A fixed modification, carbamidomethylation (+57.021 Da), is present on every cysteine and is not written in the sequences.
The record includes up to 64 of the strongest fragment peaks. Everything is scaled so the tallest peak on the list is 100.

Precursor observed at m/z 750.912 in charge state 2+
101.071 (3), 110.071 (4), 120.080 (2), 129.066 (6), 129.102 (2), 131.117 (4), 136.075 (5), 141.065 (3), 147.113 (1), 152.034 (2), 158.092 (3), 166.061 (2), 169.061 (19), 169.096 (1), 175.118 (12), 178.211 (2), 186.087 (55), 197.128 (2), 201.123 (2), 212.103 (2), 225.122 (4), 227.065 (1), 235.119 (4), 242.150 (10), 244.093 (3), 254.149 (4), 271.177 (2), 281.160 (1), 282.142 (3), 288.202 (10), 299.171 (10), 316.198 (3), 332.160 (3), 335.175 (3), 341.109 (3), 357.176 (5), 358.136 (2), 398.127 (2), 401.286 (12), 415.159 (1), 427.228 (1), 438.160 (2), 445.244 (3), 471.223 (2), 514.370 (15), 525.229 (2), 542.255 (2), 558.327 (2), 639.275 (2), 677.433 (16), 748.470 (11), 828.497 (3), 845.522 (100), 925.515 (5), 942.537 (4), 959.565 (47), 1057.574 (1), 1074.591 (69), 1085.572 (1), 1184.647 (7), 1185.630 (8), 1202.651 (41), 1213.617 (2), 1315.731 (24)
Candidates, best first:
1. GQLQDNPAYLLLR: 0.99
Modified residues: none
Elemental formula: C67H109N19O20
Cleavages seen: 11 of 12
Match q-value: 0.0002
Measured neutral mass: 1499.809 Da
Ion assignments:
immonium Q 101.071
immonium Y 136.075
a(2) 158.092
b(2)-NH3 169.061
internal PA 169.096
y(1) 175.118
b(2) 186.087
internal NP 212.103
internal QL 242.150
internal QD 244.093
a(3) 271.177
b(3)-H2O 281.160
b(3)-NH3 282.142
y(2) 288.202
b(3) 299.171
internal PAY 332.160
internal LQD 357.176
internal QDN 358.136
y(3) 401.286
b(4) 427.228
internal PAYL 445.244
y(4) 514.370
b(5)-NH3 525.229
b(5) 542.255
internal PAYLL 558.327
b(6)-NH3 639.275
y(5) 677.433
y(6) 748.470
y(7)-NH3 828.497
y(7) 845.522
y(8)-NH3 942.537
y(8) 959.565
y(9)-NH3 1057.574
y(9) 1074.591
y(10)-H2O 1184.647
y(10)-NH3 1185.630
y(10) 1202.651
b(11) 1213.617
y(11) 1315.731

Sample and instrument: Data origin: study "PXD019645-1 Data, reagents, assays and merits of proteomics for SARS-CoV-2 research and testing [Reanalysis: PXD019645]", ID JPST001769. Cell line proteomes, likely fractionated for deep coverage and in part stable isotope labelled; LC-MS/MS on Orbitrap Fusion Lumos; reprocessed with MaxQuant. Digestion: trypsin. Which instrument? Orbitrap Fusion Lumos.